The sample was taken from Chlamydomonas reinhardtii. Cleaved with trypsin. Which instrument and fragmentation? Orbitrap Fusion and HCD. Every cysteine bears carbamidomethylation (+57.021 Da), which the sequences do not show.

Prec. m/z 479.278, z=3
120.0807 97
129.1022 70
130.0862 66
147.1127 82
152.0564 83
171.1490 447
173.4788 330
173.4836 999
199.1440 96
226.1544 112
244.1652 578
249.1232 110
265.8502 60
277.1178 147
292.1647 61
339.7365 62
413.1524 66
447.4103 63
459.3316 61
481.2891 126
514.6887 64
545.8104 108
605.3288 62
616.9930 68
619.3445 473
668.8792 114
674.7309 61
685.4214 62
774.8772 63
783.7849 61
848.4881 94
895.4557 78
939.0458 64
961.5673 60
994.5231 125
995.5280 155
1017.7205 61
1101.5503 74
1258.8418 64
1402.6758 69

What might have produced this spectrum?
VVFELYKDVVPK - 99%

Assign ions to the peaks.
147.1127 → y1
244.1652 → y2
685.4214 → y6
848.4881 → y7
961.5673 → y8
481.2891 → y8++
545.8104 → y9++
619.3445 → y10++
668.8792 → y11++
199.1440 → b2
994.5231 → b8
129.1022 → y1-H2O
130.0862 → y1-NH3
226.1544 → y2-H2O
171.1490 → a2
249.1232 → int(FE-CO)
277.1178 → int(FE)
292.1647 → int(YK)
120.0807 → imm F
995.5280 → b8 13C

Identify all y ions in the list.
y1, y2, y6, y7, y8, y9, y10 and y11.

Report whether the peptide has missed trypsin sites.
After K7; 1 in total.

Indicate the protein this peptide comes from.
peptidylprolyl isomerase (CHLRE_01g047700v5, A8HN48), residues 27 to 38.